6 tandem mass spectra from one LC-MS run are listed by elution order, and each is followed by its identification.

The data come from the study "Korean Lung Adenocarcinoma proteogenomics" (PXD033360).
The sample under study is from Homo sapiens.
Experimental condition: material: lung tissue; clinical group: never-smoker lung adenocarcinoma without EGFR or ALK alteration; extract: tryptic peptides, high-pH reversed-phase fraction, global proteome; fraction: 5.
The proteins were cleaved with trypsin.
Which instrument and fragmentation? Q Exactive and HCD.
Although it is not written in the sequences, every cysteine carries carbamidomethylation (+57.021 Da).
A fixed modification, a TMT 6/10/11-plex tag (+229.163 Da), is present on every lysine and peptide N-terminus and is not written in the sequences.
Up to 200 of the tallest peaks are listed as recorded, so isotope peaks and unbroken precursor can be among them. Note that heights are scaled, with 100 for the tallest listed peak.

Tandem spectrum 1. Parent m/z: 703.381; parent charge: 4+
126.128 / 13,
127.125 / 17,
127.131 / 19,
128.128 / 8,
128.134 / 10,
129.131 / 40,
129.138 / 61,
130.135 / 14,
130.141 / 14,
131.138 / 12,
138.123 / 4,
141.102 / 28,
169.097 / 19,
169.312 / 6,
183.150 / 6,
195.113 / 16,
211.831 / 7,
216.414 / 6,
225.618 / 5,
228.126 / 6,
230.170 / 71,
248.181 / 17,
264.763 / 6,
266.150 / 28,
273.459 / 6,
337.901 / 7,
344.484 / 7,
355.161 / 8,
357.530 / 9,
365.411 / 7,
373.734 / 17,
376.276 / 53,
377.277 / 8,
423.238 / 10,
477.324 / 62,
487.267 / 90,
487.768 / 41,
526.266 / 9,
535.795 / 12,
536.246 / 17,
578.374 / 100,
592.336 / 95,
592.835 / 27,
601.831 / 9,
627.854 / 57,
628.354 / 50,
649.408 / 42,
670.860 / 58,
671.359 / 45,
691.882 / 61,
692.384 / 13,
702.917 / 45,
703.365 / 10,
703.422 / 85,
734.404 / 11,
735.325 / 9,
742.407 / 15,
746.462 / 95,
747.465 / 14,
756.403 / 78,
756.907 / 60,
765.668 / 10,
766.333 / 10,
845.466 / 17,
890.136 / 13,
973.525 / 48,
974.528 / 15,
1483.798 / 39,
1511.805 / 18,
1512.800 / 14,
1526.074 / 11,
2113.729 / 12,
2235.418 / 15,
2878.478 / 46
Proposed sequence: RATASEQPLAQEPPASGGSPATTK (0.99)
Bonds covered: 13 of 23 | Organism: Homo sapiens
Peak labels:
m/z 376.276: y1
m/z 477.324: y2
m/z 578.374: y3
m/z 649.408: y4
m/z 746.462: y5
m/z 373.734: y5++
m/z 601.831: y11++
m/z 845.466: b6
m/z 423.238: b6++
m/z 973.525: b7
m/z 487.267: b7++
m/z 535.795: b8++
m/z 592.336: b9++
m/z 627.854: b10++
m/z 691.882: b11++
m/z 1511.805: b12
m/z 756.403: b12++
m/z 1483.798: a12
m/z 141.102: PA-CO internal
m/z 169.097: PA internal
m/z 195.113: PP internal
m/z 266.150: PPA internal
m/z 355.161: EQP internal
m/z 230.170: cleaved tag
m/z 126.128: tag reporter
m/z 127.125: tag reporter
m/z 127.131: tag reporter
m/z 128.128: tag reporter
m/z 128.134: tag reporter
m/z 129.131: tag reporter
m/z 129.138: tag reporter
m/z 130.135: tag reporter
m/z 130.141: tag reporter
m/z 131.138: tag reporter
m/z 377.277: y1 isotope
m/z 487.768: b7++ isotope
m/z 592.835: b9++ isotope
m/z 628.354: b10++ isotope
m/z 692.384: b11++ isotope
m/z 747.465: y5 isotope
m/z 756.907: b12++ isotope
m/z 974.528: b7 isotope
m/z 1512.800: b12 isotope

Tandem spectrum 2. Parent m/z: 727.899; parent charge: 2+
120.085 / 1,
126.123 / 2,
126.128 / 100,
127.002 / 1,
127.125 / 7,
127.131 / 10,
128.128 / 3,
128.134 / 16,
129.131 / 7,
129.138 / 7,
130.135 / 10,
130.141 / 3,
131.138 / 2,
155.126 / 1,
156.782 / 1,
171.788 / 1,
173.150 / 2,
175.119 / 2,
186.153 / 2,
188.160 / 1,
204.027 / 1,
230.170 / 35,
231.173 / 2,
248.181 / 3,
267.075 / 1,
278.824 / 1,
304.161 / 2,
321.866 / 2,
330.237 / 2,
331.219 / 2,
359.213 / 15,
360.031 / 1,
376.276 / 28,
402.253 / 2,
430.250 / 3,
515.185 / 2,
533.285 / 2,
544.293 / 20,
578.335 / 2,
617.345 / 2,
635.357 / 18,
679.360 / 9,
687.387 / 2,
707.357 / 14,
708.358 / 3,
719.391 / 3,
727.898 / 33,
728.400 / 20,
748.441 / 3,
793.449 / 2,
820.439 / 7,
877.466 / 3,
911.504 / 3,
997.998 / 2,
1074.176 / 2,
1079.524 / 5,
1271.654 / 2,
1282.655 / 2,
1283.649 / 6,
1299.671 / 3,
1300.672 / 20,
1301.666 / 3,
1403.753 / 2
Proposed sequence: EANYIGSDK (0.99)
Bonds covered: 7 of 8
Peak labels:
m/z 376.276: y1
m/z 578.335: y3
m/z 635.357: y4
m/z 748.441: y5
m/z 911.504: y6
m/z 359.213: b1
m/z 430.250: b2
m/z 544.293: b3
m/z 707.357: b4
m/z 820.439: b5
m/z 877.466: b6
m/z 1079.524: b8
m/z 617.345: y4-H2O
m/z 331.219: a1
m/z 402.253: a2
m/z 679.360: a4
m/z 719.391: precursor-NH3++
m/z 727.898: precursor++
m/z 230.170: cleaved tag
m/z 126.123: tag reporter
m/z 126.128: tag reporter
m/z 127.125: tag reporter
m/z 127.131: tag reporter
m/z 128.128: tag reporter
m/z 128.134: tag reporter
m/z 129.131: tag reporter
m/z 129.138: tag reporter
m/z 130.135: tag reporter
m/z 130.141: tag reporter
m/z 131.138: tag reporter
m/z 231.173: cleaved tag isotope
m/z 708.358: b4 isotope
m/z 728.400: precursor++ isotope

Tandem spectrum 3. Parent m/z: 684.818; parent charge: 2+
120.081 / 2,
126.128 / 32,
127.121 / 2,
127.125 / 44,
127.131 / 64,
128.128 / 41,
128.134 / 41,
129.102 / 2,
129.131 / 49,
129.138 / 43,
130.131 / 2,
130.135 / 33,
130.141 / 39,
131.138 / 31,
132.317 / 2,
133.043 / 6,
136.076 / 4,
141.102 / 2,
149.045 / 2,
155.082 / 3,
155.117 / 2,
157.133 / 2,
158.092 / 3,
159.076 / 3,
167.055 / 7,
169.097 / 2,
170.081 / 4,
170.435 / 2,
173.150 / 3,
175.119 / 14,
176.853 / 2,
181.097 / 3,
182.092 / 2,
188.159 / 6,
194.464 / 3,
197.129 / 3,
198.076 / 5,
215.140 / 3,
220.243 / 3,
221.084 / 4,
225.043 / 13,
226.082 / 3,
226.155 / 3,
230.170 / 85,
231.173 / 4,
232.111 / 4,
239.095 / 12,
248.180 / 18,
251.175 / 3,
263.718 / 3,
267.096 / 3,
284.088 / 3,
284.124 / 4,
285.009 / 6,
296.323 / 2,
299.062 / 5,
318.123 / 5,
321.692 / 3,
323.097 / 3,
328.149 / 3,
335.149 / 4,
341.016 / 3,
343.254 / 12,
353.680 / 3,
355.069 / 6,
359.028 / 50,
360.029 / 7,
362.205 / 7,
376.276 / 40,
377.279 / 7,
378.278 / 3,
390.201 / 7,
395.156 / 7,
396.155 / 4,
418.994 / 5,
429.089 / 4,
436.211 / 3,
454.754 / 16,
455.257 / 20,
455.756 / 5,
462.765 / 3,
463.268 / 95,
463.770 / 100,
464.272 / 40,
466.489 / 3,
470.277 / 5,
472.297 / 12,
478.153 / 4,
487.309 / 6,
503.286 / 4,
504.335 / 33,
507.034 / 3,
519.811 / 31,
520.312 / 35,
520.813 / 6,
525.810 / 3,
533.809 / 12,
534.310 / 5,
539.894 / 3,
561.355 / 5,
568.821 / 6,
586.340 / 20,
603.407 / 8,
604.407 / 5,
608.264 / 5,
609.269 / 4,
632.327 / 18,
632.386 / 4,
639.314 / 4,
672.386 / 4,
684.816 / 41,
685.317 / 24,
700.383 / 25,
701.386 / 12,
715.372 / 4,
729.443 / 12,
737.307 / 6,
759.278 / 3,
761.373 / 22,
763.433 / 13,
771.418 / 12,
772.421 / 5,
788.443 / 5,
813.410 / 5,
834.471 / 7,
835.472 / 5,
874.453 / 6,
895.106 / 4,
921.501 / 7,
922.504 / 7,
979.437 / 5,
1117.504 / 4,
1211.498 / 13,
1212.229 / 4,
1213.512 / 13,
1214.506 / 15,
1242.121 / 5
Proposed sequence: CLEELCCR (0.90)
Bonds covered: 7 of 7 | Organism: Homo sapiens
Peak labels:
m/z 175.119: y1
m/z 335.149: y2
m/z 608.264: y4
m/z 737.307: y5
m/z 979.437: y7
m/z 390.201: b1
m/z 503.286: b2
m/z 632.327: b3
m/z 761.373: b4
m/z 874.453: b5
m/z 158.092: y1-NH3
m/z 318.123: y2-NH3
m/z 478.153: y3-NH3
m/z 362.205: a1
m/z 684.816: precursor++
m/z 133.043: immonium C(cam)
m/z 230.170: cleaved tag
m/z 126.128: tag reporter
m/z 127.121: tag reporter
m/z 127.125: tag reporter
m/z 127.131: tag reporter
m/z 128.128: tag reporter
m/z 128.134: tag reporter
m/z 129.131: tag reporter
m/z 129.138: tag reporter
m/z 130.131: tag reporter
m/z 130.135: tag reporter
m/z 130.141: tag reporter
m/z 131.138: tag reporter
m/z 231.173: cleaved tag isotope
m/z 685.317: precursor++ isotope

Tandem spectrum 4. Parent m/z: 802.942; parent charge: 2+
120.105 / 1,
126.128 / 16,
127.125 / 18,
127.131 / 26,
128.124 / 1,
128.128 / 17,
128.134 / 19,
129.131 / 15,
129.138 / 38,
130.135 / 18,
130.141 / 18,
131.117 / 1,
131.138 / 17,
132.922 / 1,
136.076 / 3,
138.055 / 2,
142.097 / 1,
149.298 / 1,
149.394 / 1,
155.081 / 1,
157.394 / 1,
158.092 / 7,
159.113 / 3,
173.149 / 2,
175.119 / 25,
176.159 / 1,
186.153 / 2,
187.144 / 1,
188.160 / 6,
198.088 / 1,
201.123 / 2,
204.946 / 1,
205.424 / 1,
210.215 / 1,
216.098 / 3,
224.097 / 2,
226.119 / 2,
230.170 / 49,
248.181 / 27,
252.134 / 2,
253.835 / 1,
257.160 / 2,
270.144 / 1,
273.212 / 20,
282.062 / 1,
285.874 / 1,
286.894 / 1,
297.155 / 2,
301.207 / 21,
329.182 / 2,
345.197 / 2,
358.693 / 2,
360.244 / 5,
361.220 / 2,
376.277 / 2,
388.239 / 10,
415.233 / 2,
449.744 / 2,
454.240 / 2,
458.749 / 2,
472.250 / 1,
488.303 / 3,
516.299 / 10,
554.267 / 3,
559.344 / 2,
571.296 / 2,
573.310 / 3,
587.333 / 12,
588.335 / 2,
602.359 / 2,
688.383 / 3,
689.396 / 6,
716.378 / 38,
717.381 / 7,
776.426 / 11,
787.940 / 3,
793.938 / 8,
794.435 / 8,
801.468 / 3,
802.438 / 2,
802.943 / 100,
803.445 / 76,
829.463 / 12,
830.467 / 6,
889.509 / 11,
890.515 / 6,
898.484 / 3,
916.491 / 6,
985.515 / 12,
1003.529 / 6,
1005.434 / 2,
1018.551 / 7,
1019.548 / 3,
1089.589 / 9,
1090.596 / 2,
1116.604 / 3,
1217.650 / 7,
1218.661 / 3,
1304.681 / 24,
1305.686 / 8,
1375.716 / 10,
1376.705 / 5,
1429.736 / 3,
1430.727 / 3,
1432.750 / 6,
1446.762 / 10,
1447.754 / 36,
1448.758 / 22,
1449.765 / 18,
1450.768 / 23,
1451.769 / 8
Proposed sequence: ASQAEISSLQSVR (0.99)
Bonds covered: 11 of 12 | Organism: Homo sapiens
Peak labels:
m/z 175.119: y1
m/z 361.220: y3
m/z 602.359: y5
m/z 689.396: y6
m/z 345.197: y6++
m/z 776.426: y7
m/z 889.509: y8
m/z 1018.551: y9
m/z 1089.589: y10
m/z 1217.650: y11
m/z 1304.681: y12
m/z 301.207: b1
m/z 388.239: b2
m/z 516.299: b3
m/z 587.333: b4
m/z 716.378: b5
m/z 829.463: b6
m/z 916.491: b7
m/z 1003.529: b8
m/z 1116.604: b9
m/z 158.092: y1-NH3
m/z 257.160: y2-NH3
m/z 472.250: y4-NH3
m/z 898.484: b7-H2O
m/z 985.515: b8-H2O
m/z 273.212: a1
m/z 360.244: a2
m/z 488.303: a3
m/z 559.344: a4
m/z 688.383: a5
m/z 801.468: a6
m/z 793.938: precursor-H2O++
m/z 802.943: precursor++
m/z 198.088: SQ-H2O internal
m/z 201.123: IS internal
m/z 216.098: SQ internal
m/z 329.182: SLQ internal
m/z 230.170: cleaved tag
m/z 126.128: tag reporter
m/z 127.125: tag reporter
m/z 127.131: tag reporter
m/z 128.124: tag reporter
m/z 128.128: tag reporter
m/z 128.134: tag reporter
m/z 129.131: tag reporter
m/z 129.138: tag reporter
m/z 130.135: tag reporter
m/z 130.141: tag reporter
m/z 131.138: tag reporter
m/z 588.335: b4 isotope
m/z 717.381: b5 isotope
m/z 794.435: precursor-H2O++ isotope
m/z 803.445: precursor++ isotope
m/z 830.467: b6 isotope
m/z 890.515: y8 isotope
m/z 1019.548: y9 isotope
m/z 1090.596: y10 isotope
m/z 1218.661: y11 isotope
m/z 1305.686: y12 isotope

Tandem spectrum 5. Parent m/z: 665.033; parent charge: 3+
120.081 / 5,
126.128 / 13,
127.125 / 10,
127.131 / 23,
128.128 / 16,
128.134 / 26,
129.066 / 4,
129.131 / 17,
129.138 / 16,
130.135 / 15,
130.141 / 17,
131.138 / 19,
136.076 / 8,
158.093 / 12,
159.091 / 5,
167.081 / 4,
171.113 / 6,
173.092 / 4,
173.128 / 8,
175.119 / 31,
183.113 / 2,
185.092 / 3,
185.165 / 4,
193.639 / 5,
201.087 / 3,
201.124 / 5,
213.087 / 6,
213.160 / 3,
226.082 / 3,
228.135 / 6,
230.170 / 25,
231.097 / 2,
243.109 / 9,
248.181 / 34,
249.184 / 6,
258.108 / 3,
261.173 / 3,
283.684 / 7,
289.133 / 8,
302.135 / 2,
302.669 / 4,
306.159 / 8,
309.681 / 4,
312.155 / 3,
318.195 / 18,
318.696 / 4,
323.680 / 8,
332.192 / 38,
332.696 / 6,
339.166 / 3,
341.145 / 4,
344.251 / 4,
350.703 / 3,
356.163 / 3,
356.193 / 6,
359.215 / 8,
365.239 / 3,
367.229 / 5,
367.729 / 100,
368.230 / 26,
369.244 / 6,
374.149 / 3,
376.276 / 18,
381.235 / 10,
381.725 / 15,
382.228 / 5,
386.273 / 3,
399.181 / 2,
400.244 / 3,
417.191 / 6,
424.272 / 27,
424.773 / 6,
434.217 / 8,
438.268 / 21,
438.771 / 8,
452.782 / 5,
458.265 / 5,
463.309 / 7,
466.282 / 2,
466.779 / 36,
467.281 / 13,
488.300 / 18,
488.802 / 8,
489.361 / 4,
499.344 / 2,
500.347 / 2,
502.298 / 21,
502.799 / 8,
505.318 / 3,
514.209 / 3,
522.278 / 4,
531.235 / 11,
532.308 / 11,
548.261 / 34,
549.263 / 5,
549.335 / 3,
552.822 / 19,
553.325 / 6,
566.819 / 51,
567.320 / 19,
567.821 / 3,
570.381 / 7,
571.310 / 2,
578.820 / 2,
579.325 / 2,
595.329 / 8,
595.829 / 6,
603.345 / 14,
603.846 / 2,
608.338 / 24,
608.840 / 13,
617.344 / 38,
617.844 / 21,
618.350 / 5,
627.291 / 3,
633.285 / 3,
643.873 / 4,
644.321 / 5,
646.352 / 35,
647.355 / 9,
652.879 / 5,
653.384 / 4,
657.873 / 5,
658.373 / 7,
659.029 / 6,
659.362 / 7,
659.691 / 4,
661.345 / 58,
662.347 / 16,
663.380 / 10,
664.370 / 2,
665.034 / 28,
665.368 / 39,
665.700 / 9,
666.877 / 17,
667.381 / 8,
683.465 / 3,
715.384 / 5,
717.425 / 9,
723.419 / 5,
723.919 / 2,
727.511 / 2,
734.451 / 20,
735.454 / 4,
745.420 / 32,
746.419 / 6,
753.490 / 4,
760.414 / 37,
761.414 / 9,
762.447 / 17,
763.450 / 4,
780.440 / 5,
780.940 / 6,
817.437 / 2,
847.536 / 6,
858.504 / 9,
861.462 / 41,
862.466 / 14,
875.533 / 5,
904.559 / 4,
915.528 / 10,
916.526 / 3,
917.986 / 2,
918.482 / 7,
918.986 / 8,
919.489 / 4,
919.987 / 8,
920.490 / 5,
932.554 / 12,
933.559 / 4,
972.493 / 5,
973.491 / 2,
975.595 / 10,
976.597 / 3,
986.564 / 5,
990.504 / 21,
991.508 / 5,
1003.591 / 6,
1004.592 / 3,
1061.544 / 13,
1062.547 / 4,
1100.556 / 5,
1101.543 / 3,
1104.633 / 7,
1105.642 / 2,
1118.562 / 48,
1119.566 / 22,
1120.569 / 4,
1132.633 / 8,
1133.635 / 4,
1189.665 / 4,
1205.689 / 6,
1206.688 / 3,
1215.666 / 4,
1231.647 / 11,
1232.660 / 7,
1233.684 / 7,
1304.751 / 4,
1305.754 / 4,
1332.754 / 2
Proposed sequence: RYNVLGAETVLNQMR (0.99)
Bonds covered: 14 of 14 | Organism: Homo sapiens
Peak labels:
m/z 175.119: y1
m/z 306.159: y2
m/z 434.217: y3
m/z 548.261: y4
m/z 661.345: y5
m/z 760.414: y6
m/z 861.462: y7
m/z 990.504: y8
m/z 1061.544: y9
m/z 1118.562: y10
m/z 1231.647: y11
m/z 386.273: b1
m/z 193.639: b1++
m/z 549.335: b2
m/z 663.380: b3
m/z 332.192: b3++
m/z 762.447: b4
m/z 381.725: b4++
m/z 875.533: b5
m/z 438.268: b5++
m/z 932.554: b6
m/z 466.779: b6++
m/z 1003.591: b7
m/z 502.298: b7++
m/z 1132.633: b8
m/z 566.819: b8++
m/z 1233.684: b9
m/z 617.344: b9++
m/z 1332.754: b10
m/z 666.877: b10++
m/z 723.419: b11++
m/z 780.440: b12++
m/z 158.093: y1-NH3
m/z 289.133: y2-NH3
m/z 417.191: y3-NH3
m/z 531.235: y4-NH3
m/z 644.321: y5-NH3
m/z 972.493: y8-H2O
m/z 1100.556: y10-H2O
m/z 1101.543: y10-NH3
m/z 532.308: b2-NH3
m/z 646.352: b3-NH3
m/z 323.680: b3-NH3++
m/z 745.420: b4-NH3
m/z 858.504: b5-NH3
m/z 915.528: b6-NH3
m/z 458.265: b6-NH3++
m/z 986.564: b7-NH3
m/z 1215.666: b9-H2O
m/z 608.338: b9-H2O++
m/z 657.873: b10-H2O++
m/z 734.451: a4
m/z 847.536: a5
m/z 904.559: a6
m/z 975.595: a7
m/z 1104.633: a8
m/z 1205.689: a9
m/z 1304.751: a10
m/z 659.029: precursor-H2O+++
m/z 665.034: precursor+++
m/z 129.066: GA internal
m/z 171.113: LG internal
m/z 173.092: AE-CO internal
m/z 173.128: TV-CO internal
m/z 183.113: TV-H2O internal
m/z 185.165: VL-CO internal
m/z 201.087: AE internal
m/z 201.124: TV internal
m/z 213.087: ET-H2O internal
m/z 213.160: VL internal
m/z 228.135: LN internal
m/z 231.097: ET internal
m/z 243.109: NQ internal
m/z 258.108: GAE internal
m/z 302.135: AET internal
m/z 356.193: LNQ internal
m/z 374.149: NQM internal
m/z 136.076: immonium Y
m/z 230.170: cleaved tag
m/z 126.128: tag reporter
m/z 127.125: tag reporter
m/z 127.131: tag reporter
m/z 128.128: tag reporter
m/z 128.134: tag reporter
m/z 129.131: tag reporter
m/z 129.138: tag reporter
m/z 130.135: tag reporter
m/z 130.141: tag reporter
m/z 131.138: tag reporter
m/z 332.696: b3++ isotope
m/z 382.228: b4++ isotope
m/z 438.771: b5++ isotope
m/z 467.281: b6++ isotope
m/z 502.799: b7++ isotope
m/z 549.263: y4 isotope
m/z 567.320: b8++ isotope
m/z 567.821: b8++ 2nd isotope
m/z 608.840: b9-H2O++ isotope
m/z 617.844: b9++ isotope
m/z 618.350: b9++ 2nd isotope
m/z 647.355: b3-NH3 isotope
m/z 658.373: b10-H2O++ isotope
m/z 659.362: precursor-H2O+++ isotope
m/z 659.691: precursor-H2O+++ 2nd isotope
m/z 662.347: y5 isotope
m/z 665.368: precursor+++ isotope
m/z 665.700: precursor+++ 2nd isotope
m/z 667.381: b10++ isotope
m/z 723.919: b11++ isotope
m/z 735.454: a4 isotope
m/z 746.419: b4-NH3 isotope
m/z 761.414: y6 isotope
m/z 763.450: b4 isotope
m/z 780.940: b12++ isotope
m/z 862.466: y7 isotope
m/z 916.526: b6-NH3 isotope
m/z 933.559: b6 isotope
m/z 973.491: y8-H2O isotope
m/z 976.597: a7 isotope
m/z 991.508: y8 isotope
m/z 1004.592: b7 isotope
m/z 1062.547: y9 isotope
m/z 1105.642: a8 isotope
m/z 1119.566: y10 isotope
m/z 1120.569: y10 2nd isotope
m/z 1133.635: b8 isotope
m/z 1206.688: a9 isotope
m/z 1232.660: y11 isotope
m/z 1305.754: a10 isotope

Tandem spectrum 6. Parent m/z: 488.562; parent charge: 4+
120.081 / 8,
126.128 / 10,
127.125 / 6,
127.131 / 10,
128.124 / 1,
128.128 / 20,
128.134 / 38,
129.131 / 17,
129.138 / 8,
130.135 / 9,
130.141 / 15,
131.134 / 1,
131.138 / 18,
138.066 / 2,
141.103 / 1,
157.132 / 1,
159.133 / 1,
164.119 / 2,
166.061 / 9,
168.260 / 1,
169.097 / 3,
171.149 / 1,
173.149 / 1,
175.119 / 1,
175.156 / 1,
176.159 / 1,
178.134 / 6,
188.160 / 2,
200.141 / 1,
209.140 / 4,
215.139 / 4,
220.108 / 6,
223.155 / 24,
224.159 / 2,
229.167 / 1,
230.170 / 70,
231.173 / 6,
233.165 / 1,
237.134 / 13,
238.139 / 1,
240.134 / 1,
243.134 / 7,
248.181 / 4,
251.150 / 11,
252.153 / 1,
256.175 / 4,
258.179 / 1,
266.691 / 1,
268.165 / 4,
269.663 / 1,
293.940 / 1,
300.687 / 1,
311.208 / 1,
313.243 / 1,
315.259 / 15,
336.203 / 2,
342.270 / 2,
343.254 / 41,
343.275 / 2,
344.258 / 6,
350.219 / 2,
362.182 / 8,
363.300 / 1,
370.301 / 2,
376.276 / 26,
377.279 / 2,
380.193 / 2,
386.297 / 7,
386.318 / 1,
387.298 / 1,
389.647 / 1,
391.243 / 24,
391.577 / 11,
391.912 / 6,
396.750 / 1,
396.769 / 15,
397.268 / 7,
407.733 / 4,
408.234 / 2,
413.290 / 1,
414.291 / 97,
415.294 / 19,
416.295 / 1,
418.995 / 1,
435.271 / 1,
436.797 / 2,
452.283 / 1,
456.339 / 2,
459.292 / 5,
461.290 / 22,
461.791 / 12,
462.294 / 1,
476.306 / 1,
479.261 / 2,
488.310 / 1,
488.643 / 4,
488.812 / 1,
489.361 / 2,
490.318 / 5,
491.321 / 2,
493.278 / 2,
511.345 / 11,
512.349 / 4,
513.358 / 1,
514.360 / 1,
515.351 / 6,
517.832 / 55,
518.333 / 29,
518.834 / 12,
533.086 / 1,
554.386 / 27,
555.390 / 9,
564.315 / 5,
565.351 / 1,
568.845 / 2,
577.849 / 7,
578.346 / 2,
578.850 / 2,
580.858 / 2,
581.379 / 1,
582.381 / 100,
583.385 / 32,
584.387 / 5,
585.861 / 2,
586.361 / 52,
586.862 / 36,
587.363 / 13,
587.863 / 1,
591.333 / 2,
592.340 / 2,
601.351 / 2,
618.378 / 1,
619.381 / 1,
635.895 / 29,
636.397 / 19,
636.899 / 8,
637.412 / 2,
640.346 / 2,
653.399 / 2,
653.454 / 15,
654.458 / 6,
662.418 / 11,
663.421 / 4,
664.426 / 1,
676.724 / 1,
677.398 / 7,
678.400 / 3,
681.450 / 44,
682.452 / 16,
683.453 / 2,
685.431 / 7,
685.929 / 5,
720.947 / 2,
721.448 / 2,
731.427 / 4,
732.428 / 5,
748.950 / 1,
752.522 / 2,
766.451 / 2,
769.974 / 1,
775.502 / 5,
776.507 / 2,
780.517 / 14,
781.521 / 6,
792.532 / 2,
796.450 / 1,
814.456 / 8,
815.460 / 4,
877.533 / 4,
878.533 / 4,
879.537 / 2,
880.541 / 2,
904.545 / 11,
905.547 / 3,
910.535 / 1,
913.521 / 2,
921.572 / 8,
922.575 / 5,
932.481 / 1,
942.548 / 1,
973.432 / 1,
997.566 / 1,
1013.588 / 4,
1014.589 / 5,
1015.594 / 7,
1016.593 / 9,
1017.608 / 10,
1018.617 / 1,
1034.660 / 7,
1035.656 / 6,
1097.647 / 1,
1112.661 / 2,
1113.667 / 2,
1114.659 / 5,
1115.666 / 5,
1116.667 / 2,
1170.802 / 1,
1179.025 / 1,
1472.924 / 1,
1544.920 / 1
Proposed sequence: IAPAVVHIELFRK (0.99)
Bonds covered: 11 of 12 | Organism: Homo sapiens
Peak labels:
m/z 376.276: y1
m/z 266.691: y2++
m/z 792.532: y4
m/z 396.769: y4++
m/z 921.572: y5
m/z 461.290: y5++
m/z 1034.660: y6
m/z 517.832: y6++
m/z 586.361: y7++
m/z 391.243: y7+++
m/z 635.895: y8++
m/z 685.431: y9++
m/z 720.947: y10++
m/z 343.254: b1
m/z 414.291: b2
m/z 511.345: b3
m/z 582.381: b4
m/z 681.450: b5
m/z 780.517: b6
m/z 459.292: b7++
m/z 515.351: y2-NH3
m/z 258.179: y2-NH3++
m/z 662.418: y3-NH3
m/z 775.502: y4-NH3
m/z 904.545: y5-NH3
m/z 452.283: y5-H2O++
m/z 577.849: y7-NH3++
m/z 315.259: a1
m/z 386.297: a2
m/z 554.386: a4
m/z 653.454: a5
m/z 752.522: a6
m/z 141.103: AP-CO internal
m/z 169.097: AP internal
m/z 209.140: VH-CO internal
m/z 215.139: IE-CO internal
m/z 223.155: HI-CO internal
m/z 237.134: VH internal
m/z 240.134: APA internal
m/z 243.134: IE internal
m/z 251.150: HI internal
m/z 268.165: PAV internal
m/z 336.203: VVH internal
m/z 350.219: VHI internal
m/z 362.182: HIE-H2O internal
m/z 380.193: HIE internal
m/z 479.261: VHIE internal
m/z 493.278: HIEL internal
m/z 120.081: immonium F
m/z 230.170: cleaved tag
m/z 126.128: tag reporter
m/z 127.125: tag reporter
m/z 127.131: tag reporter
m/z 128.124: tag reporter
m/z 128.128: tag reporter
m/z 128.134: tag reporter
m/z 129.131: tag reporter
m/z 129.138: tag reporter
m/z 130.135: tag reporter
m/z 130.141: tag reporter
m/z 131.134: tag reporter
m/z 131.138: tag reporter
m/z 224.159: HI-CO internal isotope
m/z 231.173: cleaved tag isotope
m/z 238.139: VH internal isotope
m/z 252.153: HI internal isotope
m/z 344.258: b1 isotope
m/z 377.279: y1 isotope
m/z 387.298: a2 isotope
m/z 391.577: y7+++ isotope
m/z 391.912: y7+++ 2nd isotope
m/z 397.268: y4++ isotope
m/z 415.294: b2 isotope
m/z 416.295: b2 2nd isotope
m/z 461.791: y5++ isotope
m/z 462.294: y5++ 2nd isotope
m/z 512.349: b3 isotope
m/z 518.333: y6++ isotope
m/z 518.834: y6++ 2nd isotope
m/z 555.390: a4 isotope
m/z 578.346: y7-NH3++ isotope
m/z 578.850: y7-NH3++ 2nd isotope
m/z 583.385: b4 isotope
m/z 584.387: b4 2nd isotope
m/z 586.862: y7++ isotope
m/z 587.363: y7++ 2nd isotope
m/z 587.863: y7++ 3rd isotope
m/z 636.397: y8++ isotope
m/z 636.899: y8++ 2nd isotope
m/z 654.458: a5 isotope
m/z 663.421: y3-NH3 isotope
m/z 664.426: y3-NH3 2nd isotope
m/z 682.452: b5 isotope
m/z 683.453: b5 2nd isotope
m/z 685.929: y9++ isotope
m/z 721.448: y10++ isotope
m/z 776.507: y4-NH3 isotope
m/z 781.521: b6 isotope
m/z 905.547: y5-NH3 isotope
m/z 922.575: y5 isotope
m/z 1035.656: y6 isotope